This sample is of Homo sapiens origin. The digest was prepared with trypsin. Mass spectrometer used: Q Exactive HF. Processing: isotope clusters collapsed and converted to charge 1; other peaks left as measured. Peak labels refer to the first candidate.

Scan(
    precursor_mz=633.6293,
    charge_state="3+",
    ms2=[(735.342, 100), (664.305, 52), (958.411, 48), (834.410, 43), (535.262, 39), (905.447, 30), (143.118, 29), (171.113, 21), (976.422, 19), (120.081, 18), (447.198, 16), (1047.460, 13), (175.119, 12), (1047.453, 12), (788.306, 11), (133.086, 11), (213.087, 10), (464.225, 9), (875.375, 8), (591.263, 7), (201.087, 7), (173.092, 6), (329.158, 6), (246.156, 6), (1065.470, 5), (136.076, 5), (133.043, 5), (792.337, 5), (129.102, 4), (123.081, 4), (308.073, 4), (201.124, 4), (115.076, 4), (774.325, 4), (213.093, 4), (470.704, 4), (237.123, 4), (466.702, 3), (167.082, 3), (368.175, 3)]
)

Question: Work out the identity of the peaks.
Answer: 133.043 is imm(C(cam)), 143.118 is a2, 171.113 is b2, 173.092 is int TA, 175.119 is y1, 201.087 is int AE, 201.124 is int LS, 246.156 is y2, 308.073 is int C(+57.02)M(+15.99), 368.175 is y6^2+, 447.198 is y3-NH3, 464.225 is y3, 535.262 is y4, 591.263 is b5, 664.305 is y5, 735.342 is y6, 774.325 is b7-H2O, 792.337 is b7, 834.410 is y7, 875.375 is b8-H2O, 905.447 is y8, 976.422 is b9-H2O, 1047.460 is b10-H2O, 1065.470 is b10

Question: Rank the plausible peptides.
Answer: AVC(+57.02)M(+15.99)LSNTTAVAEAW(+31.99)AR
ID confidence: fairly high
Other contenders: nothing close

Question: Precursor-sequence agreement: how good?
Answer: The error is -0.1 ppm relative to the theoretical m/z of 633.6294.

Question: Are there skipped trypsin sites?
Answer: No.

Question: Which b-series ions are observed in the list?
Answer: b2, b5, b7 and b10.

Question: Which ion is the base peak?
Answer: m/z 735.342, ion y6, the last 6 residues (AEAWAR), charge 1+.